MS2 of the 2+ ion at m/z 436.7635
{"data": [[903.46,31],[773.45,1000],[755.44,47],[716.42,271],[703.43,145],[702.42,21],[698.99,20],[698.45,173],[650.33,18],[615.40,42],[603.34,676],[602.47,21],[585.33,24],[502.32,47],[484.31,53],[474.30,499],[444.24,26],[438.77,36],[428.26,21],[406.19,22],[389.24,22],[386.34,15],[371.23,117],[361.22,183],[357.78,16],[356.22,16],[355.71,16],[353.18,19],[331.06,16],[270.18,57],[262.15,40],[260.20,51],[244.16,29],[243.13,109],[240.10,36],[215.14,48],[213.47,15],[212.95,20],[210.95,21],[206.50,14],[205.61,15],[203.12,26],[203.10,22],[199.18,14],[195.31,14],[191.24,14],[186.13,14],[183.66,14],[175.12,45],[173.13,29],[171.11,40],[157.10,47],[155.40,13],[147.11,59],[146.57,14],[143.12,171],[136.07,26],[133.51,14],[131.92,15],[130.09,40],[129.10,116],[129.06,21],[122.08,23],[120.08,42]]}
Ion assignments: a2 at 129.10 | int. GL-CO at 143.12 | b2 at 157.10 | int. GL at 171.11 | y1 at 175.12 | int. LE-CO at 215.14 | int. LE at 243.13 | y2 at 262.15 | b3 at 270.18 | int. LEL at 356.22 | y3 at 361.22 | y4 at 474.30 | y5-H2O at 585.33 | y5 at 603.34 | y6 at 716.42 | y7-H2O at 755.44 | y7 at 773.45
Ranking:
* VGLELVSR - 99%
Modified residues: none; Elemental formula: C38H69N11O12; Error: -0.3 ppm; Intensity explained: 69%; Observed mass: 871.512 Da; Stretches of unproven order: none

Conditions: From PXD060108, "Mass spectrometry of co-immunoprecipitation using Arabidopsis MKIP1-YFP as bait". The sample was obtained from Arabidopsis thaliana. The sample: strain: Col-0; extract: anti-YFP co-immunoprecipitate. Enzyme: trypsin. These spectra were measured on Q Exactive. Note that fragments of known charge are reported as if singly charged.